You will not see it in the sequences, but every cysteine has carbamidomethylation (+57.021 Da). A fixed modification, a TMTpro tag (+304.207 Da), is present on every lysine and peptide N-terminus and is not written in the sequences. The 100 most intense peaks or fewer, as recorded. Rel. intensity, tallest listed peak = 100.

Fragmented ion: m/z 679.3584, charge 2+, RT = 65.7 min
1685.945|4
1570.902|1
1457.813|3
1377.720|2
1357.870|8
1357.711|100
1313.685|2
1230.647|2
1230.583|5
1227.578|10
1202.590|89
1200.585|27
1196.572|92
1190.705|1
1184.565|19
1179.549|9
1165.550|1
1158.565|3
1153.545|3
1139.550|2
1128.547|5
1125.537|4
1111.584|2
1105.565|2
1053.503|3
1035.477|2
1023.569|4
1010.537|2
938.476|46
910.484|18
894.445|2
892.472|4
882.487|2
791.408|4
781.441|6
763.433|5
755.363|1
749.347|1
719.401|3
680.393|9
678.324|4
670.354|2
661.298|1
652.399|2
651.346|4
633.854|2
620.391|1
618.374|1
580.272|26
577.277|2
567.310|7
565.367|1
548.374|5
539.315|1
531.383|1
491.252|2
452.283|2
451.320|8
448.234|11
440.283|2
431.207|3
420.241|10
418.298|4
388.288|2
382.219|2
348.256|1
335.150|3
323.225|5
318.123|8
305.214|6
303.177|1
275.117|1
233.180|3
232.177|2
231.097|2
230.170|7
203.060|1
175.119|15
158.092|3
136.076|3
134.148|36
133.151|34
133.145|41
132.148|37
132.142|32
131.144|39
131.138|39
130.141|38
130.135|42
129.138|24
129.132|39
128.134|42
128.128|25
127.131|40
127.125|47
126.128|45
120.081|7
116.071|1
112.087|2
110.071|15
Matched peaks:
175.119  y1
335.150  y2
448.234  y3
577.277  y4
791.408  y6
938.476  y7
420.241  b1
567.310  b2
781.441  b4
910.484  b5
1023.569  b6
158.092  y1-NH3
318.123  y2-NH3
431.207  y3-NH3
661.298  y5-NH3
763.433  b4-H2O
892.472  b5-H2O
539.315  a2
652.399  a3
882.487  a5
670.354  precursor-H2O++
1357.711  precursor
491.252  FITE internal
112.087  immonium R-NH3
120.081  immonium F
305.214  tag ion
126.128  tag reporter
127.125  tag reporter
127.131  tag reporter
128.128  tag reporter
128.134  tag reporter
129.132  tag reporter
129.138  tag reporter
130.135  tag reporter
130.141  tag reporter
131.138  tag reporter
131.144  tag reporter
132.142  tag reporter
132.148  tag reporter
133.145  tag reporter
133.151  tag reporter
134.148  tag reporter
Best candidate: DFITEICR (99%)
Molecular formula: C53[13C]7H97N13[15N]2O18S | Monoisotopic mass: 1356.7032 Da | Precursor error: -0.7 ppm | Explained intensity: 67% | Cleavages seen: 6 of 7 | Organism: Rattus norvegicus | Observed mass: 1356.702 Da

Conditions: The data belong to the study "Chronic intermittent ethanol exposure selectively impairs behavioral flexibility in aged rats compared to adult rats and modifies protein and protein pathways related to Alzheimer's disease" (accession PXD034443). Sampled organism(s): Rattus norvegicus. Recorded for this sample: material: hippocampus; time: young adult (8 weeks old at start); tmt mix: ethanol gavage and water gavage rats; fraction: 23. Proteins were proteolysed with trypsin. The instrument in this experiment was Q Exactive HF.